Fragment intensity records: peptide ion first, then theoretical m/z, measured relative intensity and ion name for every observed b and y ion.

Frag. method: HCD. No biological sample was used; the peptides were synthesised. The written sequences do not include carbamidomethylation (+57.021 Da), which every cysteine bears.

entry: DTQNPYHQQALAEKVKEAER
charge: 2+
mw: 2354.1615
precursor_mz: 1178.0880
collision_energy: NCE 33
mz: [175.119,217.082,304.162,345.140,375.199,459.183,504.241,556.236,632.336,719.299,731.405,750.412,818.942,856.358,859.500,900.474,949.000,984.417,988.542,1006.021,1059.579,1070.051,1112.476,1120.575,1172.663,1183.513,1243.700,1296.597,1371.759,1496.676,1499.818,1636.877]
rel_int: [25,3,4,7,24,23,18,9,22,6,16,6,45,21,22,8,100,15,16,27,25,5,10,33,17,7,22,6,22,3,16,4]
ion: ["y1","b2","y2","b3","y3","b4","y4","b5","y5","b6","y6","y13++","y14++","b7","y7","y15++","y16++","b8","y8","y17++","y9","y18++","b9","y19++","y10","b10","y11","b11","y12","b13","y13","y14"]

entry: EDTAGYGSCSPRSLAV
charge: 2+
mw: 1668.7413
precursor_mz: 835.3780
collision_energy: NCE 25
mz: [118.086,189.123,245.077,346.124,389.239,417.162,474.183,545.341,598.790,627.301,637.246,642.393,662.819,684.778,694.268,713.343,729.425,741.320,770.857,776.838,781.300,889.456,941.331,976.488,1028.363,1033.510,1196.573,1253.594,1281.516,1324.631,1368.548,1425.679,1481.633]
rel_int: [1,7,7,14,1,5,9,2,4,4,15,29,4,2,3,5,19,4,1,6,2,20,2,21,2,100,26,48,2,10,1,2,2]
ion: ["y1","y2","b2","b3","y4","b4","b5","y5","y11++","y12++","b6","y6","y13++","b13++","b7","y14++","y7","b14++","y15++","b15++","b8","y8","b9","y9","b10","y10","y11","y12","b12","y13","b13","y14","b14"]

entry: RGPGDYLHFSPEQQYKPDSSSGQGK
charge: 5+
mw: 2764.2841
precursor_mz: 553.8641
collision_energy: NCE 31
mz: [147.113,195.111,204.134,214.130,238.627,332.193,368.204,389.214,448.722,452.883,476.246,483.231,495.746,522.257,563.278,565.773,577.278,614.299,641.307,646.294,650.310,678.820,706.001,707.340,742.849,759.378,806.879,862.390,896.437,990.485,1130.538]
rel_int: [7,2,11,3,4,3,3,16,27,3,45,11,7,23,8,100,9,6,9,5,3,36,4,43,10,12,6,22,4,3,4]
ion: ["y1","y4++","y2","b2","y5++","y3","b4","y4","b8++","b12+++","y5","b5","y10++","b9++","y6","b10++","y11++","b11++","y12++","b6","y7","b12++","b18+++","y19+++","b13++","b7","b14++","y9","b8","y10","b10"]

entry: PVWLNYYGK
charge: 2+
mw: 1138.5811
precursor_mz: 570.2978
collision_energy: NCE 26
mz: [147.113,197.128,204.134,367.198,383.208,472.237,496.292,530.261,644.304,757.388,943.467,1042.536]
rel_int: [18,61,8,6,15,6,5,5,18,18,100,13]
ion: ["y1","b2","y2","y3","b3","y7++","b4","y4","y5","y6","y7","y8"]

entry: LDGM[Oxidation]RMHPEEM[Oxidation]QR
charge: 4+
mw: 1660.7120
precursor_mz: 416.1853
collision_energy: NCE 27
mz: [175.119,229.118,303.178,403.179,429.191,450.213,471.709,478.541,516.883,579.255,606.760,708.298,717.308,744.307,805.351]
rel_int: [12,6,4,72,3,4,3,42,100,10,4,11,3,21,10]
ion: ["y1","b2","y2","y6++","b7++","y3","y7++","y11+++","y12+++","y4","b10++","y5","y11++","b12++","y6"]

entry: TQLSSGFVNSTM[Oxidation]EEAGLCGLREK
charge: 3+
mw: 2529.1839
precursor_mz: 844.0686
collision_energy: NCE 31
mz: [147.113,230.114,343.198,432.257,602.362,762.393,855.893,905.427,932.498,1003.535,1007.472,1050.988,1094.504,1132.578,1151.046]
rel_int: [7,100,32,4,7,12,7,13,8,12,13,11,35,7,33]
ion: ["y1","b2","b3","y3","y5","y6","y15++","y16++","y8","y9","y18++","y19++","y20++","y10","y21++"]

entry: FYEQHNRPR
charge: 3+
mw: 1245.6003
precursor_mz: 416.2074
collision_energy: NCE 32
mz: [175.119,272.172,311.139,340.191,404.220,468.742,550.273]
rel_int: [9,9,2,12,21,97,100]
ion: ["y1","y2","b2","y5++","y6++","y7++","y8++"]

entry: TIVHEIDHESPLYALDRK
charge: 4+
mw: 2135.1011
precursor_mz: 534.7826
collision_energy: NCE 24
mz: [147.113,152.111,215.139,266.166,301.685,303.214,314.207,383.216,387.856,418.241,420.207,443.570,473.243,488.285,512.256,519.607,531.325,531.801,537.764,562.621,580.309,581.280,596.322,602.362,608.308,629.807,641.330,664.852,679.025,686.349,765.425,767.880,803.399,808.420,843.428,917.455,975.562]
rel_int: [4,8,28,4,8,4,3,10,3,11,2,5,5,7,1,3,19,7,3,4,3,13,5,22,33,8,100,3,3,29,10,8,6,2,6,2,2]
ion: ["y1","y2++","b2","y4++","y5++","y2","b3","y6++","b10+++","y3","b11+++","y11+++","b8++","y8++","b13+++","y13+++","y4","y9++","b9++","y14+++","b5","b10++","y10++","y5","y15+++","b11++","y16+++","y11++","y17+++","b12++","y6","b13++","b14++","b7","y14++","b16++","y8"]

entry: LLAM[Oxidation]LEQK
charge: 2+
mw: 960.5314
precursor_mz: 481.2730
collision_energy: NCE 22
mz: [147.113,227.175,275.171,298.213,332.670,368.189,404.214,424.731,445.248,517.298,558.332,664.333,687.375,735.371,815.433,848.455]
rel_int: [4,37,4,4,1,10,3,10,3,6,2,9,3,100,2,14]
ion: ["y1","b2","y2","b3","y5++","y6++","y3","y7++","b4","y4","b5","y5","b6","y6","b7","y7"]

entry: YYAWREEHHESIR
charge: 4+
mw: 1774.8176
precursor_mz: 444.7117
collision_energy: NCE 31
mz: [175.119,260.137,288.203,321.172,327.134,375.235,389.701,398.199,454.223,460.225,483.904,504.278,518.744,538.259,568.251,596.794,641.337,689.834,725.353,778.395,998.437]
rel_int: [13,1,2,66,3,18,16,2,4,16,91,42,2,100,1,2,23,14,10,2,1]
ion: ["y1","y6+++","y2","y5++","b2","y3","y6++","y9+++","y7++","y10+++","y11+++","y4","y8++","y12+++","b8++","y9++","y5","y10++","y11++","y6","b7"]